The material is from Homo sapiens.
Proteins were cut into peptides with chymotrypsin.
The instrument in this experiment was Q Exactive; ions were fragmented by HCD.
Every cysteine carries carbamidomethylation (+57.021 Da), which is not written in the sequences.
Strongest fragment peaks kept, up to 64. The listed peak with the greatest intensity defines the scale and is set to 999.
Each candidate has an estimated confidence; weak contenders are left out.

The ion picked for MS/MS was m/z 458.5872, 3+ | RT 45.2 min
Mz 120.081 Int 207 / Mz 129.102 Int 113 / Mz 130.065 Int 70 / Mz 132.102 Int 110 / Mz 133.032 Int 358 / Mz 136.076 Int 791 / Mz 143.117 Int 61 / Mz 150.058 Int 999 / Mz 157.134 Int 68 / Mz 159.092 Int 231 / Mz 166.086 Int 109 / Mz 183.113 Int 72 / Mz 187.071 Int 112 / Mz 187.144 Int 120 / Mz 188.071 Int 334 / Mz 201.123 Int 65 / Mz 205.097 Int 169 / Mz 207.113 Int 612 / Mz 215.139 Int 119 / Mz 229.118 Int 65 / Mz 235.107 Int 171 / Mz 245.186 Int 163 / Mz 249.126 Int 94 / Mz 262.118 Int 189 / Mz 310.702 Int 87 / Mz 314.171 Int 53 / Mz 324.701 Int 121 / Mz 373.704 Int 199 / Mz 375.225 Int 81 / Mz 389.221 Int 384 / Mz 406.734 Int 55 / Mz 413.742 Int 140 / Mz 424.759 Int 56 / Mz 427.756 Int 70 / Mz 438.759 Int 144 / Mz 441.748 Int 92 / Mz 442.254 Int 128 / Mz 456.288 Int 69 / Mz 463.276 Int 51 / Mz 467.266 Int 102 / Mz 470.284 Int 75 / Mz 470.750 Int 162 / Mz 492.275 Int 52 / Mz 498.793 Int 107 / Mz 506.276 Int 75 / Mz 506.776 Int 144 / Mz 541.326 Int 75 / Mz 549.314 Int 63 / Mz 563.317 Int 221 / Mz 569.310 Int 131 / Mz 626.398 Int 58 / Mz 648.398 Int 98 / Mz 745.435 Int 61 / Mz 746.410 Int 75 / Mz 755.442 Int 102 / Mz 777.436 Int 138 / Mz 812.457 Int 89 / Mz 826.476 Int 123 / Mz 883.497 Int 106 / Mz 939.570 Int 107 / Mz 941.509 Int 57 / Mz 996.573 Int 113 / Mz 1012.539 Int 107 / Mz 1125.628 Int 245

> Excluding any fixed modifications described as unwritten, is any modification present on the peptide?
Nope.

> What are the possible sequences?
KREVLEALGEVM
Certainty: firm

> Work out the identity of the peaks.
150.058 [y1]; 249.126 [y2]; 314.171 [int(LEA)]; 413.742 [b7++]; 470.284 [b8++]; 498.793 [b9++]; 563.317 [b10++]; 626.398 [b5]; 755.442 [b6]; 826.476 [b7]; 939.570 [b8]; 996.573 [b9]; 1125.628 [b10]

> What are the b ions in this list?
b5, b6, b7, b8, b9 and b10.

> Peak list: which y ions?
y1 and y2.

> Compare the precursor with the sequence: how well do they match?
The m/z should be 458.5868 in theory, so the error is +1.0 ppm.